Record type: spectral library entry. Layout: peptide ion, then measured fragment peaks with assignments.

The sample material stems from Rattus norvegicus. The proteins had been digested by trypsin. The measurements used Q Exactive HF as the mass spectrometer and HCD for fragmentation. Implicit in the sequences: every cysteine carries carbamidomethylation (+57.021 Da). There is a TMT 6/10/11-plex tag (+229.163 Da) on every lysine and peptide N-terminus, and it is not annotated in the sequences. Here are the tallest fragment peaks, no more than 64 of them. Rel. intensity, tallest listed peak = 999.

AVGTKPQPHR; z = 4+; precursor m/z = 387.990
#1 101.071 | 55 = imm. Q
#2 102.056 | 199
#3 110.072 | 783 = imm. H
#4 112.087 | 149 = imm. R-NH3
#5 115.087 | 189
#6 116.071 | 102
#7 136.076 | 194
#8 141.066 | 79
#9 157.126 | 103
#10 158.093 | 211 = y1-NH3
#11 175.119 | 999 = y1
#12 218.304 | 172
#13 226.119 | 129
#14 230.171 | 924 = cleaved tag
#15 245.125 | 53
#16 248.181 | 393
#17 256.675 | 77
#18 259.141 | 62
#19 270.671 | 62
#20 272.173 | 98
#21 273.175 | 108
#22 273.212 | 59 = a1
#23 285.011 | 84
#24 301.208 | 218 = b1
#25 312.178 | 151 = y2
#26 330.271 | 86
#27 344.214 | 74
#28 345.198 | 208
#29 353.240 | 123
#30 355.070 | 413
#31 357.196 | 112
#32 363.737 | 159
#33 366.732 | 126
#34 367.565 | 74
#35 371.240 | 275
#36 376.276 | 429
#37 377.734 | 216
#38 379.742 | 229
#39 383.975 | 55
#40 389.728 | 173
#41 400.275 | 146 = b2
#42 402.257 | 76
#43 409.231 | 505 = y3
#44 415.249 | 133
#45 442.257 | 118
#46 444.310 | 261
#47 449.302 | 80 = b5-H2O(2+)
#48 457.298 | 176 = b3
#49 458.306 | 641 = b5(2+)
#50 473.330 | 67
#51 501.323 | 138
#52 515.340 | 181
#53 520.265 | 81 = y4-NH3
#54 528.335 | 84
#55 539.340 | 145
#56 547.323 | 91
#57 548.288 | 77
#58 558.346 | 82 = b4
#59 602.376 | 253
#60 618.359 | 186
#61 619.358 | 373
#62 620.369 | 236
#63 634.342 | 137 = y5
#64 657.378 | 130
Confidence: 99%

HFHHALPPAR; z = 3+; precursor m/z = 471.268
#1 110.072 | 999 = imm. H
#2 112.088 | 128 = imm. R-NH3
#3 115.086 | 96
#4 152.657 | 57
#5 158.093 | 117 = y1-NH3
#6 167.093 | 245
#7 175.119 | 652 = y1
#8 186.091 | 70
#9 199.765 | 62
#10 216.098 | 140
#11 230.171 | 562 = cleaved tag
#12 234.646 | 67
#13 248.182 | 577
#14 304.283 | 85
#15 304.317 | 137
#16 314.075 | 66
#17 315.261 | 87
#18 323.146 | 75
#19 342.275 | 73
#20 343.254 | 669
#21 346.499 | 63
#22 356.013 | 70
#23 358.230 | 216
#24 366.296 | 65
#25 367.230 | 86 = b1
#26 376.275 | 151
#27 386.262 | 170
#28 400.278 | 101
#29 410.066 | 93
#30 423.231 | 84 = y4-NH3
#31 427.318 | 64
#32 438.748 | 131
#33 440.260 | 247 = y4
#34 443.326 | 300
#35 462.248 | 91
#36 496.272 | 106
#37 514.302 | 77 = b2
#38 534.348 | 74
#39 545.282 | 78
#40 553.346 | 95 = y5
#41 624.383 | 110 = y6
#42 628.333 | 90
#43 651.356 | 162 = b3
#44 657.601 | 82
#45 694.573 | 89
#46 783.404 | 67
#47 784.404 | 88
#48 887.761 | 69
Confidence: 99%

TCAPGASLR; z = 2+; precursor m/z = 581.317
#1 110.072 | 227
#2 112.088 | 110 = imm. R-NH3
#3 158.093 | 284 = y1-NH3
#4 175.119 | 999 = y1
#5 201.123 | 144
#6 216.747 | 95
#7 216.785 | 527
#8 216.824 | 227
#9 216.861 | 101
#10 216.966 | 103
#11 217.063 | 114
#12 217.142 | 81
#13 217.164 | 622
#14 217.187 | 547
#15 217.216 | 149
#16 230.171 | 666 = cleaved tag
#17 271.175 | 176 = y2-NH3
#18 295.140 | 109
#19 304.288 | 176
#20 331.217 | 262 = b1
#21 370.313 | 95
#22 374.197 | 103
#23 423.727 | 117
#24 430.209 | 107
#25 430.283 | 95
#26 447.233 | 278
#27 469.255 | 102
#28 473.328 | 358
#29 491.247 | 196 = b2
#30 508.264 | 121
#31 517.322 | 190
#32 534.286 | 135 = a3
#33 546.303 | 123
#34 560.302 | 147
#35 562.290 | 514 = b3
#36 563.936 | 102
#37 572.313 | 506 = precursor-H2O(2+)
#38 600.350 | 272 = y6
#39 646.361 | 518
#40 647.351 | 318
#41 671.379 | 147 = y7
#42 716.362 | 145 = b5
#43 729.403 | 111
#44 734.381 | 492
#45 737.008 | 101
#46 787.390 | 298 = b6
#47 793.391 | 206
#48 831.411 | 271 = y8
#49 857.417 | 108
#50 874.424 | 409 = b7
#51 932.460 | 235
#52 987.501 | 215 = b8
#53 1003.502 | 277
#54 1004.500 | 812
#55 1008.500 | 233
Confidence: 99%

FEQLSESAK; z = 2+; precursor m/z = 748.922
#1 107.967 | 42
#2 110.072 | 101
#3 120.081 | 46 = imm. F
#4 136.076 | 47
#5 173.150 | 68
#6 175.120 | 85
#7 175.157 | 43
#8 176.160 | 77
#9 177.103 | 44
#10 216.646 | 43
#11 216.672 | 173
#12 230.171 | 999 = cleaved tag
#13 248.181 | 184
#14 302.151 | 74
#15 316.133 | 124
#16 338.150 | 40
#17 343.255 | 44
#18 349.245 | 140 = a1
#19 373.187 | 102
#20 376.191 | 43
#21 376.276 | 491 = y1
#22 377.237 | 303 = b1
#23 447.313 | 142 = y2
#24 473.330 | 52
#25 475.205 | 79
#26 478.286 | 74 = a2
#27 506.282 | 408 = b2
#28 520.221 | 190
#29 534.347 | 332 = y3
#30 544.283 | 49
#31 606.343 | 78 = a3
#32 634.342 | 351 = b3
#33 663.386 | 115 = y4
#34 678.344 | 45
#35 684.373 | 87
#36 691.868 | 44
#37 715.411 | 71
#38 716.413 | 385
#39 719.437 | 80
#40 720.425 | 45
#41 731.400 | 55
#42 734.414 | 61
#43 739.417 | 73
#44 739.919 | 284 = precursor-H2O(2+)
#45 740.416 | 320 = precursor-NH3(2+)
#46 743.390 | 57
#47 834.461 | 114 = b5
#48 863.504 | 247 = y6
#49 935.501 | 45 = a6
#50 963.505 | 220 = b6
#51 974.541 | 50 = y7-NH3
#52 991.567 | 208 = y7
#53 1044.536 | 51
#54 1050.533 | 97 = b7
#55 1103.572 | 64
#56 1120.606 | 215 = y8
#57 1121.595 | 186
#58 1122.585 | 60
#59 1139.586 | 66
#60 1267.675 | 161
#61 1321.709 | 76
#62 1322.678 | 72
#63 1338.713 | 289
#64 1339.715 | 645
Confidence: 99%